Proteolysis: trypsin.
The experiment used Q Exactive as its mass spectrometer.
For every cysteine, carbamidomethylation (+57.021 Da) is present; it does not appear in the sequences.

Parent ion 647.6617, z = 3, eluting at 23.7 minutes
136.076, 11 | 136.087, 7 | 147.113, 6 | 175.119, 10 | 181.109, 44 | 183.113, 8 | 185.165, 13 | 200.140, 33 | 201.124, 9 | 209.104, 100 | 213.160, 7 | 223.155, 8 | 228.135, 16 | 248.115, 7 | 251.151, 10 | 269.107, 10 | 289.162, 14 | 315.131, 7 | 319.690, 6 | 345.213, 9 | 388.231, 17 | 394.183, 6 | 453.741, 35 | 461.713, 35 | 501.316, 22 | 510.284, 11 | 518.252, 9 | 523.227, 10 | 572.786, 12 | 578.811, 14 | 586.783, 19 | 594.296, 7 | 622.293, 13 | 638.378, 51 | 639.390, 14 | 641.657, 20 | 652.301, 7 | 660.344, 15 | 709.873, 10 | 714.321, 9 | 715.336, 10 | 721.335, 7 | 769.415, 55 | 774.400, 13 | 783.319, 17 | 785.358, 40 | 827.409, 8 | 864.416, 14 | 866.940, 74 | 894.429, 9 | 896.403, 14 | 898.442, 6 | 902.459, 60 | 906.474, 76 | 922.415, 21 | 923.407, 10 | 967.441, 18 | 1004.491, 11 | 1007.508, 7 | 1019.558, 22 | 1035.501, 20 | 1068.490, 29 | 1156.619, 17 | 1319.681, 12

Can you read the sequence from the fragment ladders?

Precursor at m/z 647.6617 and 3+, hence neutral mass 1939.963 Da.

y series from the C-terminal end, starting value H2O + H+ (19.018):
y1 175.119: +156.101 = R
y? 289.162: +114.043 = tentatively N, or G + G
y? 388.231: +99.069 = V
y? 501.316: +113.085 = L/I
y? 638.378: +137.062 = H
y? 769.415: +131.037 = M
y? 906.474: +137.059 = H
y? 1019.558: +113.084 = L/I
y? 1156.619: +137.061 = H
y? 1319.681: +163.062 = Y
Beyond the last y ion, up to the whole peptide (MH+): 621.29 = a gap of unknown composition

Here is the b series, read from the N-terminus and starting from a proton (1.007):
b2 209.104: +208.097 = a gap consistent with A + H
b4 394.183: +185.079 = a gap consistent with A + N, or G + Q
b5 523.227: +129.044 = E
b6 622.293: +99.066 = V
b7 785.358: +163.065 = Y
b8 922.415: +137.057 = H
b9 1035.501: +113.086 = L/I

These steps get as far as {208.097}{185.079}EVYHLHMHLV{114.043}R, leaving the gaps open. Any L could be I.

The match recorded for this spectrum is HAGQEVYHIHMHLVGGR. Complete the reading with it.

208.097: HA, 208.096 by calculation
185.079: GQ, 185.080 by calculation
114.043: GG, 114.043 by calculation
Total: 1939.959 Da calculated, 1939.963 Da from the precursor.

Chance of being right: 0.99
Assignments:
- y1, 175.119
- y3, 289.162
- y4, 388.231
- y5, 501.316
- y6, 638.378
- y6(2+), 319.690
- y7, 769.415
- y8, 906.474
- y8(2+), 453.741
- y9, 1019.558
- y9(2+), 510.284
- y10, 1156.619
- y10(2+), 578.811
- y11, 1319.681
- y11(2+), 660.344
- y12(2+), 709.873
- y13(2+), 774.400
- y15(2+), 866.940
- y16(2+), 902.459
- b2, 209.104
- b4, 394.183
- b5, 523.227
- b6, 622.293
- b7, 785.358
- b8, 922.415
- b8(2+), 461.713
- b9, 1035.501
- b9(2+), 518.252
- b10(2+), 586.783
- b11(2+), 652.301
- b3-H2O, 248.115
- a2, 181.109
- a6, 594.296
- a8, 894.429
- a9, 1007.508
- prec-H2O(3+), 641.657
- LV-CO internal, 185.165
- LV internal, 213.160
- HI-CO internal, 223.155
- HI internal, 251.151
- HM internal, 269.107
- GQE internal, 315.131
- imm(Y), 136.076
- y6 13C, 639.390
- b8 13C, 923.407